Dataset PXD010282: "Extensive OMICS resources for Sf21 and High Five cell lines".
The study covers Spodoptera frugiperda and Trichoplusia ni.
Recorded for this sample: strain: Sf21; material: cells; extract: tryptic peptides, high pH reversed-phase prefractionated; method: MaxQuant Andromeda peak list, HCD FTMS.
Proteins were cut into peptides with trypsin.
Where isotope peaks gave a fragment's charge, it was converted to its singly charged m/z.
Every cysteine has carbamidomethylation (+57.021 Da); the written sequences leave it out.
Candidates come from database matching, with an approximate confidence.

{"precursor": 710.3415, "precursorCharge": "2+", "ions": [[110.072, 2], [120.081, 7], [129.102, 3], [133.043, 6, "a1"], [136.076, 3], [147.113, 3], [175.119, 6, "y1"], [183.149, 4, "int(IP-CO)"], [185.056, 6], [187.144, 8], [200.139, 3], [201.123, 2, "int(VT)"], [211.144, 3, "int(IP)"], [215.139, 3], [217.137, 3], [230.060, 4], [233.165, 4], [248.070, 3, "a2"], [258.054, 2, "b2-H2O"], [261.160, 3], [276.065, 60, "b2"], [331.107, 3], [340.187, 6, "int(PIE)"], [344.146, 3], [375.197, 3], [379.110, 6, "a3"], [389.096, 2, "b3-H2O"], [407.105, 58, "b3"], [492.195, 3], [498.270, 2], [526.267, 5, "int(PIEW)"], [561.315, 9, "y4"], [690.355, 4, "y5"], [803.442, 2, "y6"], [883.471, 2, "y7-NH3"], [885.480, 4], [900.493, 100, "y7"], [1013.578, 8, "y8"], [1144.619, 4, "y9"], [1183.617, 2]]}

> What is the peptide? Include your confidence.
CDMIPIEWVTR
ID confidence: 0.99
Other candidates: n/a

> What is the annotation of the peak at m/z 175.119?
The ion y1 accounts for m/z 175.119: the last residue (R), charge 1+.

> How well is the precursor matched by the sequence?
-0.1 ppm, based on a calculated m/z of 710.3416.

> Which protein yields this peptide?
SFRICE_003980 (SFRICE_003980, A0A2H1WCU2, Spodoptera frugiperda), residues 158 to 168 (shared; other genes: 1).